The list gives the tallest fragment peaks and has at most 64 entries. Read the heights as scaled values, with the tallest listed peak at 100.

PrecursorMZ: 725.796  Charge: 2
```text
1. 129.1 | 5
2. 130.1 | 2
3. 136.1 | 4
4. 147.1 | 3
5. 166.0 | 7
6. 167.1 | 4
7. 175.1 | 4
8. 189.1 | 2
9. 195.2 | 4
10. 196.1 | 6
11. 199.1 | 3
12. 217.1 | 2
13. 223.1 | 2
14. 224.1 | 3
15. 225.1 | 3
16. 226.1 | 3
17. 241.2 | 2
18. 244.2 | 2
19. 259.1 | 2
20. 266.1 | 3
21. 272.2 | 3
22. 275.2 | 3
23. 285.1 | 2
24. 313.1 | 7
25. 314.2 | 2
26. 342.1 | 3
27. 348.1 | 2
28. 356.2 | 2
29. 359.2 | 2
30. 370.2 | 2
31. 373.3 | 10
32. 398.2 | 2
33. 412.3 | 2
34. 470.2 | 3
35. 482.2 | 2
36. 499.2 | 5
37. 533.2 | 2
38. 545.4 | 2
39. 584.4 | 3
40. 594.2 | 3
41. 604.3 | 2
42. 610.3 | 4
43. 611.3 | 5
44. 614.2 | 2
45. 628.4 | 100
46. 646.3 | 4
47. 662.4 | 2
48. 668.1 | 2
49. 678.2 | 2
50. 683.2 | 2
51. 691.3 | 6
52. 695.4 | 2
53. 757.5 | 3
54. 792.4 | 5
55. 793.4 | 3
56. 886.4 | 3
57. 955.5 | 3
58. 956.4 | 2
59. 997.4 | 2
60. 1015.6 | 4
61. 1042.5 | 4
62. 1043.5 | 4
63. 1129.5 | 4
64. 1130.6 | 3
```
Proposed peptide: no reliable match

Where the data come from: The origin of the sample is Mus musculus. Spectra from Orbitrap Fusion Lumos. Fragments were measured at unit resolution, so match them within 0.5 m/z.